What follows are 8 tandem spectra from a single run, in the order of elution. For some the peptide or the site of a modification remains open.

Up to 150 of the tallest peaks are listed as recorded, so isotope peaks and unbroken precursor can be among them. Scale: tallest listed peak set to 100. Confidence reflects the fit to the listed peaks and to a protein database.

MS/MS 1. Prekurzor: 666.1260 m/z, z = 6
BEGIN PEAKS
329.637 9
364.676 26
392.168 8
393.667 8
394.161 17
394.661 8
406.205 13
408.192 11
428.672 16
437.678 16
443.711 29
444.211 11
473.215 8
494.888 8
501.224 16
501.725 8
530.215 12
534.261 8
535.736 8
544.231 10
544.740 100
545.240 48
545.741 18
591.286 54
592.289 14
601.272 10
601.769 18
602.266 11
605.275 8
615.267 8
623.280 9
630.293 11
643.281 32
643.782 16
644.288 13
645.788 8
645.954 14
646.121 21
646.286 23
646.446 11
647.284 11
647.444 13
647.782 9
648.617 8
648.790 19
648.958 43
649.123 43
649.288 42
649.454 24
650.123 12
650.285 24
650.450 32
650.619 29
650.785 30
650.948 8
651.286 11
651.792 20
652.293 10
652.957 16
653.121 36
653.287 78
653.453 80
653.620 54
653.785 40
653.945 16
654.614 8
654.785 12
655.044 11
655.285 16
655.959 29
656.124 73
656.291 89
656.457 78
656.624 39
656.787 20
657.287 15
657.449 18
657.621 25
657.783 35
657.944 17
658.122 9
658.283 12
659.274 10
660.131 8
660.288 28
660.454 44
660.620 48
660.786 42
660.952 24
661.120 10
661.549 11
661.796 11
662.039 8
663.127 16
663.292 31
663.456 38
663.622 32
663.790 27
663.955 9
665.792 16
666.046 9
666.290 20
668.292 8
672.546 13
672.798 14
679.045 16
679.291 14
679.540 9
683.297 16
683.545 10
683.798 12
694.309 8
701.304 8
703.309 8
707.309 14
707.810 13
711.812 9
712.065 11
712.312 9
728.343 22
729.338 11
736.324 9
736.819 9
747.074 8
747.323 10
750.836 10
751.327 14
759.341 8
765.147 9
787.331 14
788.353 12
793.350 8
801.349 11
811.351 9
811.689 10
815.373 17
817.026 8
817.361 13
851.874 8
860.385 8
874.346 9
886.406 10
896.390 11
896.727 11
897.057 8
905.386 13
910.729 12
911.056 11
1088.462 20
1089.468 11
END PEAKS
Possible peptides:
1. QGSHHEQSVDRSGHSGSHHSHTTSQ(+0.98)GRSDASHGQSGSR at M+1 - 85%
Bonds covered: 15 of 37 | Protein match: Filaggrin (FLG, P20930) | Residues: 1177-1214
Peak assignments: 329.637: b6-H2O++, 364.676: y7++, 392.168: b4-H2O, 393.667: b7-H2O++, 394.161: b7-NH3++, 394.661: b7-NH3++ M+1, 406.205: y4, 408.192: y8++, 437.678: b8-NH3++, 443.711: y9++, 444.211: internal-EQSV, 501.224: y10++, 501.725: y10++ M+1, 530.215: b5-NH3, 534.261: y5, 535.736: y11-H2O++, 544.231: b10-H2O++, 544.740: y11++, 545.240: y11++ M+1, 545.741: y11++ M+2, 591.286: y6, 592.289: y6 M+1, 648.617: y19+++, 663.127: prec-NH3^6, 663.292: prec-NH3^6 M+1, 663.456: prec-NH3^6 M+2, 663.622: prec-NH3^6 M+3, 683.297: b19+++, 694.309: y20+++, 703.309: b13++, 707.309: y14-NH3++, 707.810: y14-NH3++ M+1, 728.343: y7, 750.836: y15-NH3++, 759.341: y15++, 801.349: y16-NH3++, 815.373: y8, 817.026: y24+++, 817.361: y24+++ M+1, 851.874: y17-NH3++, 860.385: y17++, 874.346: b8-NH3, 886.406: y9, 910.729: y27+++, 911.056: y27+++ M+1, 1088.462: y11, 1089.468: y11 M+1

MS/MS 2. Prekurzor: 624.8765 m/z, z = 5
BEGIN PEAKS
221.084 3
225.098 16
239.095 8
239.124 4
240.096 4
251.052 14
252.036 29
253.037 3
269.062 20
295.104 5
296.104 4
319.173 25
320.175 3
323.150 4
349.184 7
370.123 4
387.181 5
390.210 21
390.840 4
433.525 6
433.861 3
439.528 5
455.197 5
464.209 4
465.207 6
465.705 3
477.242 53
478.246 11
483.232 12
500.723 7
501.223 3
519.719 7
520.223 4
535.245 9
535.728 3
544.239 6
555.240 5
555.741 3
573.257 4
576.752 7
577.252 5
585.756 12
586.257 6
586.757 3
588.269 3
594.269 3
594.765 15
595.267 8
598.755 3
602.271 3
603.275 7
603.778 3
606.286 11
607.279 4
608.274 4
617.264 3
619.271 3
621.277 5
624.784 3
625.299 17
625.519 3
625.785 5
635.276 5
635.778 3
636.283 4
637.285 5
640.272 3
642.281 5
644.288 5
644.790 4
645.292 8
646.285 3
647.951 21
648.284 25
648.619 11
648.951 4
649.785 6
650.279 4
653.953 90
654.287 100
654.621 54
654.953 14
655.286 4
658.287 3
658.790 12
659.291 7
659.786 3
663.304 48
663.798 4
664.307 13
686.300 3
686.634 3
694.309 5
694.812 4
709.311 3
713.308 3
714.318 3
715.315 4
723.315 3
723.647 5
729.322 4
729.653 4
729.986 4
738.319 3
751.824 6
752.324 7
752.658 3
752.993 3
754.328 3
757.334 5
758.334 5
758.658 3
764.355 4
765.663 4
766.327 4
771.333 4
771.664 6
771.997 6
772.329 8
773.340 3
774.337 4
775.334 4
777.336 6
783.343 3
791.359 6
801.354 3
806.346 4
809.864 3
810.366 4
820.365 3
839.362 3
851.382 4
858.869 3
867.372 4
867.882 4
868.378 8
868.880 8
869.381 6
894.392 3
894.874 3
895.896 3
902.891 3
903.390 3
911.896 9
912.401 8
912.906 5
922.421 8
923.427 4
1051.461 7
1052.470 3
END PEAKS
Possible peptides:
1. HSGSRHHEASTQ(+0.98)ADSSRHSQSGQGESAGSR at M+1 - 80%
2. HSGSRHHEASTQADSSRHSQ(+0.98)SGQGESAGSR at M+1 - 10%
Protein match: Filaggrin (FLG, P20930) | Residues: 3825-3854
Peak assignments under the best match: 225.098: b2, 239.124: y5++, 319.173: y3, 320.175: y3 M+1, 323.150: b6-NH3++, 387.181: y8-H2O++, 390.210: y4, 439.528: b12+++, 477.242: y5, 478.246: y5 M+1, 585.756: b11-NH3++, 586.257: b11-NH3++ M+1, 586.757: b11-NH3++ M+2, 588.269: y6-H2O, 594.269: b11++, 606.286: y6, 621.277: prec-NH3^5, 635.276: y13-H2O++, 635.778: y13-H2O++ M+1, 636.283: y13-H2O++ M+2, 644.288: y13++, 644.790: y13++ M+1, 645.292: b6-NH3, 646.285: y7-NH3, 649.785: b12-H2O++, 650.279: b12-NH3++, 658.790: b12++, 659.291: b12++ M+1, 663.304: y7, 664.307: y7 M+1, 686.300: b19+++, 686.634: b19+++ M+1, 694.309: b13++, 694.812: b13++ M+1, 751.824: b14++, 752.324: b14++ M+1, 757.334: y15-NH3++, 774.337: y23+++, 791.359: y8

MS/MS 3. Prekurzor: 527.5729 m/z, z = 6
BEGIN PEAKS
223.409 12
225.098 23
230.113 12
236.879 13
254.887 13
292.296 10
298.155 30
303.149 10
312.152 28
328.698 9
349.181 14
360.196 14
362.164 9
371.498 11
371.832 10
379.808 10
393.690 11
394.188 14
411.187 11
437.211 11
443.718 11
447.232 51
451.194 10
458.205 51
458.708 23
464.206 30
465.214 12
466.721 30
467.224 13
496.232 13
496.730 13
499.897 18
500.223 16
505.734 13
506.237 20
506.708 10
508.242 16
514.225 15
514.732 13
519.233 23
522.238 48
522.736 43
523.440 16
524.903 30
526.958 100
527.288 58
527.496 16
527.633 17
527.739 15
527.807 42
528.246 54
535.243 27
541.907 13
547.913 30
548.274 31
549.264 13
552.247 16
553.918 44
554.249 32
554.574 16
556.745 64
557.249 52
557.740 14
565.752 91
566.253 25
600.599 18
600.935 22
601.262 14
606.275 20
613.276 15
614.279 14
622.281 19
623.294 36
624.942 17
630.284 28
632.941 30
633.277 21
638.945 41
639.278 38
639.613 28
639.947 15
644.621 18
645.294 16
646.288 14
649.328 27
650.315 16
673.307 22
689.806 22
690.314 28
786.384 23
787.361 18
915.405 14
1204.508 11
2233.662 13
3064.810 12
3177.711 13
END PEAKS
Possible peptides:
1. GRQGSHYEQSVDRSGHSGSHHSHTTSQGR at M+1 - 85%
2. GRQGSHYEQ(+0.98)SVDRSGHSGSHHSHTTSQGR - 5%
Bonds covered: 16 of 28 | Protein match: Filaggrin (FLG, P20930) | Residues: 3444-3472
Peak assignments under the best match: 225.098: internal-SH, 303.149: b6-H2O++, 312.152: b6++, 360.196: y3, 393.690: b7++, 394.188: b7++ M+1, 437.211: y8++, 447.232: y4, 458.205: b8++, 458.708: b8++ M+1, 505.734: y9++, 506.237: y9++ M+1, 522.238: b9++, 522.736: b9++ M+1, 524.903: y15+++, 548.274: y5, 553.918: y16+++, 554.249: y16+++ M+1, 556.745: b10-H2O++, 557.249: b10-H2O++ M+1, 565.752: b10++, 566.253: b10++ M+1, 606.275: b6-NH3, 623.294: b6, 646.288: y12++, 649.328: y6, 689.806: y13++, 690.314: y13++ M+1, 786.384: y7, 915.405: b8

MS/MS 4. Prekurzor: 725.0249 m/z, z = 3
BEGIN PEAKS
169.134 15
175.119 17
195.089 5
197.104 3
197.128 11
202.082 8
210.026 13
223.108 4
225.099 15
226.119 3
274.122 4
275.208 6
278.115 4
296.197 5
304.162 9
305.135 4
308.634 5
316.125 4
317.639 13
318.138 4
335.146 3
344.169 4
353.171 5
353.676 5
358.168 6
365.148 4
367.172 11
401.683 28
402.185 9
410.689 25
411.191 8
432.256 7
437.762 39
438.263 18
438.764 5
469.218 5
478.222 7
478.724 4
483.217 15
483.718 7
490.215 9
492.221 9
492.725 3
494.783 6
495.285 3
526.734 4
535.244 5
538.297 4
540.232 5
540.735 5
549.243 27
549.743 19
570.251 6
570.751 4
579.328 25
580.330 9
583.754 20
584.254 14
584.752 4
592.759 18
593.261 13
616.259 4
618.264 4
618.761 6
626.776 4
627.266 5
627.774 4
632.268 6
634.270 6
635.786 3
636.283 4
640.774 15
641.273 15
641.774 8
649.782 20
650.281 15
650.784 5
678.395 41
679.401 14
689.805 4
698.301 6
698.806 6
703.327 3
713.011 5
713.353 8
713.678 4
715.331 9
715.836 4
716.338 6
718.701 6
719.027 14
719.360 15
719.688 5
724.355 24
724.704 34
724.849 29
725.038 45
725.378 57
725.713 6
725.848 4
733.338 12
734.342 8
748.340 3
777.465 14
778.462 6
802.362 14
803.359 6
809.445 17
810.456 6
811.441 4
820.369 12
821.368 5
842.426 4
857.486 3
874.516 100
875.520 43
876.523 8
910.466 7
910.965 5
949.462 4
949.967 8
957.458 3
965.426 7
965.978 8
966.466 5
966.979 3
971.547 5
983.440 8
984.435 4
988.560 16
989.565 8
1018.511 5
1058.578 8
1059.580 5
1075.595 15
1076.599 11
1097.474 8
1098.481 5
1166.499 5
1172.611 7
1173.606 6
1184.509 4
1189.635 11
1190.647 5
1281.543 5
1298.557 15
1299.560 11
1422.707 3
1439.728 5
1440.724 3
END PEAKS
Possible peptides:
1. HSQHGSVSYNSNPVVFKER at M+1 - 99%
Bonds covered: 17 of 18 | Protein match: Filaggrin (FLG, P20930) | Residues: 3993-4011
Peak assignments: 169.134: internal-PV-CO, 175.119: y1, 195.089: internal-HG, 197.104: a2, 197.128: internal-PV, 202.082: internal-NS, 225.099: b2, 274.122: b5++, 278.115: internal-YN, 296.197: internal-PVV, 304.162: y2, 308.634: b6-H2O++, 316.125: internal-NSN, 317.639: b6++, 318.138: b6++ M+1, 335.146: b3-H2O, 358.168: b7-H2O++, 365.148: internal-SYN, 367.172: b7++, 401.683: b8-H2O++, 402.185: b8-H2O++ M+1, 410.689: b8++, 411.191: b8++ M+1, 432.256: y3, 437.762: y7++, 438.263: y7++ M+1, 438.764: y7++ M+2, 483.217: b9-H2O++, 483.718: b9-H2O++ M+1, 490.215: b4, 492.221: b9++, 492.725: b9++ M+1, 494.783: y8++, 495.285: y8++ M+1, 538.297: y9++, 540.232: b10-H2O++, 540.735: b10-H2O++ M+1, 549.243: b10++, 549.743: b10++ M+1, 579.328: y4, 580.330: y4 M+1, 583.754: b11-H2O++, 584.254: b11-H2O++ M+1, 584.752: b11-H2O++ M+2, 592.759: b11++, 593.261: b11++ M+1, 616.259: b6-H2O, 634.270: b6, 640.774: b12-H2O++, 641.273: b12-NH3++, 641.774: b12-NH3++ M+1, 649.782: b12++, 650.281: b12++ M+1, 650.784: b12++ M+2, 678.395: y5, 679.401: y5 M+1, 698.301: b13++, 698.806: b13++ M+1, 715.331: b7-H2O, 716.338: b7-H2O M+1, 733.338: b7, 734.342: b7 M+1, 777.465: y6, 778.462: y6 M+1, 802.362: b8-H2O, 803.359: b8-H2O M+1, 820.369: b8, 821.368: b8 M+1, 857.486: y7-NH3, 874.516: y7, 875.520: y7 M+1, 876.523: y7 M+2, 910.466: y16++, 910.965: y16++ M+1, 965.426: b9-H2O, 965.978: y17-NH3++, 983.440: b9, 984.435: b9 M+1, 988.560: y8, 989.565: y8 M+1, 1075.595: y9, 1076.599: y9 M+1, 1097.474: b10, 1098.481: b10 M+1, 1166.499: b11-H2O, 1172.611: y10-NH3, 1173.606: y10-NH3 M+1, 1184.509: b11, 1189.635: y10, 1190.647: y10 M+1, 1298.557: b12, 1299.560: b12 M+1, 1422.707: y12-NH3, 1439.728: y12, 1440.724: y12 M+1

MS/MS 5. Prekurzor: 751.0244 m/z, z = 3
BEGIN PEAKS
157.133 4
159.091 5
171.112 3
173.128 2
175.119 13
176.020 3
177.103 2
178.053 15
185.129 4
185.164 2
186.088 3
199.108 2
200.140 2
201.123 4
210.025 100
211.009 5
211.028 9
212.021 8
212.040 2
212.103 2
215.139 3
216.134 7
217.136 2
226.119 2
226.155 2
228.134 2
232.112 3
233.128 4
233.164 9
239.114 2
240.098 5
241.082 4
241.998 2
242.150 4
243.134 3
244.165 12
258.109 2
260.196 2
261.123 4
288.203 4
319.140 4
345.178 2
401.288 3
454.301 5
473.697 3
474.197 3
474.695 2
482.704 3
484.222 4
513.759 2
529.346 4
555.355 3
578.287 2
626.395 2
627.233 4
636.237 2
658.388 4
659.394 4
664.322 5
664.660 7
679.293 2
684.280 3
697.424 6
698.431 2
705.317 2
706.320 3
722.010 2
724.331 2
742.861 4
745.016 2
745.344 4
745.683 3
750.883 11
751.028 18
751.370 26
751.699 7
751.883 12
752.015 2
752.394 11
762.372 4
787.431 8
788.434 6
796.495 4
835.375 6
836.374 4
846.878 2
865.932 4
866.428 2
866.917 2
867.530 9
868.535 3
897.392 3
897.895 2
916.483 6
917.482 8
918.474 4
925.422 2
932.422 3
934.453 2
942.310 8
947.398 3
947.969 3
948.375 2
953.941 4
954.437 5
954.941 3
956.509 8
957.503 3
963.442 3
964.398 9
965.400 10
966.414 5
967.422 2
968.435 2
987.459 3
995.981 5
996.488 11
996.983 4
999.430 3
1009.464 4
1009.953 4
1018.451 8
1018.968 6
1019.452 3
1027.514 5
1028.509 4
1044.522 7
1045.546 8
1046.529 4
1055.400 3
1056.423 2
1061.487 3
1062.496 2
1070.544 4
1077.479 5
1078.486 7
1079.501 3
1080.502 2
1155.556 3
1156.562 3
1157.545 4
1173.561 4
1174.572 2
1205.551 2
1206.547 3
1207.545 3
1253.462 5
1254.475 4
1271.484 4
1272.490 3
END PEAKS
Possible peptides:
1. QYREEEELQ(+0.98)QEEEQLLR at M+1 - 65%
2. QYREEEELQQ(+0.98)EEEQLLR at M+1 - 15%
3. QYREEEELQQEEEQLLR at M+2 - 10%
Protein match: Trichohyalin (TCHH, Q07283) | Residues: 1169-1185
Peak assignments under the best match: 175.119: y1, 288.203: y2, 401.288: y3, 473.697: b7-H2O++, 474.197: b7-NH3++, 474.695: b7-NH3++ M+1, 482.704: b7++, 513.759: y8-H2O++, 529.346: y4, 578.287: y9-H2O++, 658.388: y5, 659.394: y5 M+1, 706.320: b5, 745.016: prec-NH3+++, 787.431: y6, 788.434: y6 M+1, 916.483: y7, 917.482: y7 M+1, 964.398: b7, 965.400: b7 M+1, 1027.514: y8-NH3, 1028.509: y8-NH3 M+1, 1044.522: y8, 1061.487: y16++, 1077.479: b8, 1078.486: b8 M+1, 1155.556: y9-H2O, 1156.562: y9-NH3, 1173.561: y9, 1174.572: y9 M+1, 1206.547: b9, 1207.545: b9 M+1

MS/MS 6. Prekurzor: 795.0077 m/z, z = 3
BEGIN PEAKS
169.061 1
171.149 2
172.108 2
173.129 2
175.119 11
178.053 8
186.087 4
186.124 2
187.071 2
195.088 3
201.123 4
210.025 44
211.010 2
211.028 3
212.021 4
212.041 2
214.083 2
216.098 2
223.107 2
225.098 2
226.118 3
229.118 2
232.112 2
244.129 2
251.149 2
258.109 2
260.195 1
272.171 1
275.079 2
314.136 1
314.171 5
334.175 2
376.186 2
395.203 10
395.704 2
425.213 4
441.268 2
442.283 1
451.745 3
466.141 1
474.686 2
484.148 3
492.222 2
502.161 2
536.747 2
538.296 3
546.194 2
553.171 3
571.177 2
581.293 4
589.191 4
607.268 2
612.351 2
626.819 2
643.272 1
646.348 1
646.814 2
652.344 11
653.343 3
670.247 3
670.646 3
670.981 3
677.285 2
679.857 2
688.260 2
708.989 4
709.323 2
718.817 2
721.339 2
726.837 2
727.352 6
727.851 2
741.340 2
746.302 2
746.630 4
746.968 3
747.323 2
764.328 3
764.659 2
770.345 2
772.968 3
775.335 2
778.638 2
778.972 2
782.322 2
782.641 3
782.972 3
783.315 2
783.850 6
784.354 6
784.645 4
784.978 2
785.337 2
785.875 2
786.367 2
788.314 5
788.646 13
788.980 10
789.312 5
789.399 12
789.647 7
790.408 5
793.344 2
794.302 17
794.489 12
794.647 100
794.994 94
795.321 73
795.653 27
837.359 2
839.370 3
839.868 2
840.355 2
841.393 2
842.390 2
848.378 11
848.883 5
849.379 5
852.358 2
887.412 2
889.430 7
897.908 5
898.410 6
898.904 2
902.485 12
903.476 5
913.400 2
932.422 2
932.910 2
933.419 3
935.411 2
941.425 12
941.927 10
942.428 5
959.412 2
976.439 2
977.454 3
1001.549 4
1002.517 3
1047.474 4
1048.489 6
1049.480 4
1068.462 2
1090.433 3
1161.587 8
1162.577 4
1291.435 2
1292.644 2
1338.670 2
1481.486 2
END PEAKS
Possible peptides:
1. C(+39.99)DDKSVENC(+57.02)MC(+57.02)VLHNLSYR - 35%
Peak assignments: 175.119: y1, 395.203: y6++, 395.704: y6++ M+1, 425.213: y3, 451.745: y7++, 484.148: b4-H2O, 502.161: b4, 538.296: y4, 546.194: b9++, 571.177: b5-H2O, 581.293: y9++, 589.191: b5, 646.814: y10++, 652.344: y5, 653.343: y5 M+1, 670.247: b6-H2O, 670.646: y16+++, 670.981: y16+++ M+1, 688.260: b6, 708.989: y17+++, 709.323: y17+++ M+1, 726.837: y11++, 775.335: y12-NH3++, 783.850: y12++, 784.354: y12++ M+1, 789.399: y6, 790.408: y6 M+1, 839.370: y13-H2O++, 839.868: y13-H2O++ M+1, 848.378: y13++, 848.883: y13++ M+1, 849.379: y13++ M+2, 897.908: y14++, 898.410: y14++ M+1, 898.904: y14++ M+2, 902.485: y7, 932.422: y15-H2O++, 932.910: y15-NH3++, 933.419: y15-NH3++ M+1, 941.425: y15++, 941.927: y15++ M+1, 942.428: y15++ M+2, 1001.549: y8, 1161.587: y9

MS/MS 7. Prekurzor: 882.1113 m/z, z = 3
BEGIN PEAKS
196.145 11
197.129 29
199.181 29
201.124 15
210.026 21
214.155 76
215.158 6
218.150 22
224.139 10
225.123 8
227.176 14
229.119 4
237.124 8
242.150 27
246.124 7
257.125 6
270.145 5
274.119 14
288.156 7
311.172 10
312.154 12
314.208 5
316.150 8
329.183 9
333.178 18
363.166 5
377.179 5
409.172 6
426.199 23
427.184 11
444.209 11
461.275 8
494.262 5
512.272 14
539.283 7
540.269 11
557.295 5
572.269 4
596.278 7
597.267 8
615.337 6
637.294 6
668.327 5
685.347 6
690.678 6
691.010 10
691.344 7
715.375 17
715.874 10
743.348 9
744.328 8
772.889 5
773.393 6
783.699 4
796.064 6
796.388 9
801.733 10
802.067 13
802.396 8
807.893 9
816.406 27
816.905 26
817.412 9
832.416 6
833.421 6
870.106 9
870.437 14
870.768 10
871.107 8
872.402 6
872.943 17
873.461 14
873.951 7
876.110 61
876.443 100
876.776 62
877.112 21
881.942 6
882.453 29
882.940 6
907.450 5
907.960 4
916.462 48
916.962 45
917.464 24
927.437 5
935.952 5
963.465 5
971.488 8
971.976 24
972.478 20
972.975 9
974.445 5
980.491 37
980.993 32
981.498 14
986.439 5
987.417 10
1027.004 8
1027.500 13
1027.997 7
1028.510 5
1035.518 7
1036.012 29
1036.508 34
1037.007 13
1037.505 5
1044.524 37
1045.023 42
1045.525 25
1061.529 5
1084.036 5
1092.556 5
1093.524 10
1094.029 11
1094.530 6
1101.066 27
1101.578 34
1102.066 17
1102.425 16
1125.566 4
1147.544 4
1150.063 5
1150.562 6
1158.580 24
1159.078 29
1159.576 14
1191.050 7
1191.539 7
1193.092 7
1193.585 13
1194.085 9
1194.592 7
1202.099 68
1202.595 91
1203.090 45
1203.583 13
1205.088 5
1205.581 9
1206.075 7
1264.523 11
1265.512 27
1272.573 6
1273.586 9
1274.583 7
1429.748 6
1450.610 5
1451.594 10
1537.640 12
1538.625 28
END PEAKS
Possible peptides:
1. QISN(+0.98)LQQSISDAEQRGENALKDAK - 99%
Bonds covered: 14 of 23 | Protein match: Keratin, type II cytoskeletal 1 (KRT1, P04264) | Residues: 418-441
Peak assignments: 201.124: y2-NH3, 214.155: a2, 215.158: a2 M+1, 218.150: y2, 224.139: b2-H2O, 225.123: b2-NH3, 229.119: internal-N(+0.98)L, 242.150: b2, 257.125: internal-QQ, 270.145: internal-SIS-H2O, 288.156: internal-SIS, 311.172: b3-H2O, 312.154: b3-NH3, 316.150: y3-NH3, 329.183: b3, 333.178: y3, 426.199: b4-H2O, 427.184: b4-NH3, 444.209: b4, 461.275: y4, 539.283: b5-H2O, 540.269: b5-NH3, 557.295: b5, 615.337: y11++, 668.327: b6-NH3, 685.347: b6, 715.375: y13++, 715.874: y13++ M+1, 772.889: y14++, 773.393: y14++ M+1, 796.388: b7-NH3, 801.733: y22+++, 802.067: y22+++ M+1, 802.396: y22+++ M+2, 807.893: y15-NH3++, 816.406: y15++, 816.905: y15++ M+1, 817.412: y15++ M+2, 872.943: y16++, 876.110: prec-H2O+++, 876.443: prec-H2O+++ M+1, 876.776: prec-H2O+++ M+2, 877.112: prec-H2O+++ M+3, 907.450: y17-H2O++, 907.960: y17-H2O++ M+1, 916.462: y17++, 916.962: y17++ M+1, 917.464: y17++ M+2, 971.488: y18-H2O++, 971.976: y18-NH3++, 972.478: y18-NH3++ M+1, 972.975: y18-NH3++ M+2, 980.491: y18++, 980.993: y18++ M+1, 981.498: y18++ M+2, 1035.518: y19-H2O++, 1036.012: y19-NH3++, 1036.508: y19-NH3++ M+1, 1037.007: y19-NH3++ M+2, 1037.505: y19-NH3++ M+3, 1044.524: y19++, 1045.023: y19++ M+1, 1045.525: y19++ M+2, 1092.556: y20-NH3++, 1101.066: y20++, 1150.063: y21-NH3++, 1150.562: y21-NH3++ M+1, 1158.580: y21++, 1159.078: y21++ M+1, 1159.576: y21++ M+2, 1193.092: y22-H2O++, 1193.585: y22-NH3++, 1194.085: y22-NH3++ M+1, 1194.592: y22-NH3++ M+2, 1202.099: y22++, 1202.595: y22++ M+1, 1203.090: y22++ M+2, 1203.583: y22++ M+3, 1205.088: b22-H2O++, 1205.581: b22-NH3++, 1206.075: b22-NH3++ M+1, 1429.748: y13

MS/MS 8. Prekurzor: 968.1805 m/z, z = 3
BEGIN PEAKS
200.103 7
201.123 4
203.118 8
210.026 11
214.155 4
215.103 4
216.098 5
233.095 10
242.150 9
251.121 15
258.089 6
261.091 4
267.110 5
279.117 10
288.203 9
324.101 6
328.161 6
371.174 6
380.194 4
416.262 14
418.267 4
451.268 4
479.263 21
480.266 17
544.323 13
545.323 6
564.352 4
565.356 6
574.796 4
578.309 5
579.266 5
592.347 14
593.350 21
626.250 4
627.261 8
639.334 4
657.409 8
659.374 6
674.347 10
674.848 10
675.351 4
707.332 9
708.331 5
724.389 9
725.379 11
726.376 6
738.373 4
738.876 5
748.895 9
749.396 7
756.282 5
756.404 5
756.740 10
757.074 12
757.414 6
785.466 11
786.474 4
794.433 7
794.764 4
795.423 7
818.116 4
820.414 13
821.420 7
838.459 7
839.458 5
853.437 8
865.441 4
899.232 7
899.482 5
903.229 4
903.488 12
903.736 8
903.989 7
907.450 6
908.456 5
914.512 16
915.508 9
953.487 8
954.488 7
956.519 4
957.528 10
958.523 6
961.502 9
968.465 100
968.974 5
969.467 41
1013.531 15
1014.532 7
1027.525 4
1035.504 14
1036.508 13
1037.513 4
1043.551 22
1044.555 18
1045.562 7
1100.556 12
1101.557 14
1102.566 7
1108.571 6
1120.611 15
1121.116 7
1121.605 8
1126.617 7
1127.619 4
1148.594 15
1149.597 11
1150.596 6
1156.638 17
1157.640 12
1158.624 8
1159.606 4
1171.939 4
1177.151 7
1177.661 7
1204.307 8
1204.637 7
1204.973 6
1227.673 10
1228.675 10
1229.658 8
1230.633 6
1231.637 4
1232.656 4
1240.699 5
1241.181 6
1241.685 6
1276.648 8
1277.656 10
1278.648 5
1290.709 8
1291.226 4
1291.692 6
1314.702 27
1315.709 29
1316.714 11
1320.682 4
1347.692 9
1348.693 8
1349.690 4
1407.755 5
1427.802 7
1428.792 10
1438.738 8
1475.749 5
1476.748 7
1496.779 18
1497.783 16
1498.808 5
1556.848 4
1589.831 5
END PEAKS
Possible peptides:
1. RYC(+57.02)VQLSQIQAQISALEEQLQQIR - 99%
Bonds covered: 19 of 23 | Protein match: Keratin, type I cytoskeletal 10 (KRT10, P13645) | Residues: 399-422 | Termini: one end was not made by the enzyme
Peak assignments: 288.203: y2, 328.161: internal-QAQ, 416.262: y3, 544.323: y4, 545.323: y4 M+1, 574.796: b9++, 579.266: b4, 657.409: y5, 674.347: b11++, 674.848: b11++ M+1, 675.351: b11++ M+2, 707.332: b5, 708.331: b5 M+1, 738.373: b12++, 738.876: b12++ M+1, 785.466: y6, 786.474: y6 M+1, 820.414: b6, 821.420: b6 M+1, 865.441: b15-NH3++, 907.450: b7, 908.456: b7 M+1, 914.512: y7, 915.508: y7 M+1, 1035.504: b8, 1036.508: b8 M+1, 1037.513: b8 M+2, 1043.551: y8, 1044.555: y8 M+1, 1045.562: y8 M+2, 1148.594: b9, 1149.597: b9 M+1, 1150.596: b9 M+2, 1156.638: y9, 1157.640: y9 M+1, 1227.673: y10, 1228.675: y10 M+1, 1276.648: b10, 1277.656: b10 M+1, 1314.702: y11, 1315.709: y11 M+1, 1316.714: y11 M+2, 1347.692: b11, 1348.693: b11 M+1, 1349.690: b11 M+2, 1427.802: y12, 1475.749: b12, 1476.748: b12 M+1

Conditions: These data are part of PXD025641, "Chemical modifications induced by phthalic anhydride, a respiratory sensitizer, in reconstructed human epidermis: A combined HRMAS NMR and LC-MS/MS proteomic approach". Origin (species): Homo sapiens. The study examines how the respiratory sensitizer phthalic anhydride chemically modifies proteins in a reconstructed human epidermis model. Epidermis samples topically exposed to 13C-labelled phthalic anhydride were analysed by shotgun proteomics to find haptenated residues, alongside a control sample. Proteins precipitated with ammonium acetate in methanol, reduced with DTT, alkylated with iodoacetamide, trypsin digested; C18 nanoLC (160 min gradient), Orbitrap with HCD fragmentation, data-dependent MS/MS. The sample: material: reconstructed human epidermis. Digested with trypsin. The mass spectrometer used for acquisition was Q Exactive HF.